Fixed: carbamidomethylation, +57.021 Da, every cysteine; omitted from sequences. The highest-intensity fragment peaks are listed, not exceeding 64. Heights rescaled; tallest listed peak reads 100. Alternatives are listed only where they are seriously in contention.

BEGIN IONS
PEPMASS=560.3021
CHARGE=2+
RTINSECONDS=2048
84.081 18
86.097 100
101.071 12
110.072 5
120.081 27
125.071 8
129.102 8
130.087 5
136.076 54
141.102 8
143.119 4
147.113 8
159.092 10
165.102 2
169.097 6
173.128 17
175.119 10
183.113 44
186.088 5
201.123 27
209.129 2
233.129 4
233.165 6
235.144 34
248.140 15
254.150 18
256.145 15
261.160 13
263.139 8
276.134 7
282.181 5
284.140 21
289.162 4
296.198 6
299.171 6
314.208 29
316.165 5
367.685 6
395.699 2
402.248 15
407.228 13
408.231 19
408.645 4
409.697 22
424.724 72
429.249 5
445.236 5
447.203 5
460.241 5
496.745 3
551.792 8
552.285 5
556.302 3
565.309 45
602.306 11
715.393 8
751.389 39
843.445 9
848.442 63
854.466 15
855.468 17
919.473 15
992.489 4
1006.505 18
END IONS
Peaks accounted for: 86.097 (L/I immonium), 136.076 (Y immonium), 141.102 (int(AP-CO)), 159.092 (W immonium), 169.097 (int(AP)), 173.128 (a2), 175.119 (y1), 183.113 (b2-H2O), 201.123 (b2), 254.150 (b3-H2O), 256.145 (int(PW-CO)), 284.140 (int(PW)), 289.162 (y2), 367.685 (y5-NH3²⁺), 402.248 (y3), 424.724 (y6²⁺), 447.203 (int(PWY)), 460.241 (y7²⁺), 551.792 (precursor-NH3²⁺), 565.309 (y4), 751.389 (y5), 848.442 (y6), 919.473 (y7), 1006.505 (y8)
What it could be:
1. LSAPWYLNR, 99%
Calculated monoisotopic mass: 1118.5873 Da
Mass error: +2.1 ppm
Share of listed intensity explained: 62%
Bonds covered: 8 of 8
Protein: Beta-hexosaminidase subunit alpha (HEXA, P06865)
Residues: 416-424
Precursor neutral mass: 1118.590 Da

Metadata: Species: Homo sapiens. Sample conditions: run type: fraction series; strain: MHCC97H; material: cells; health: hepatocellular carcinoma; method: Q Exactive, data-dependent LC-MS/MS; fraction: fraction 15. Fragmentation method: HCD.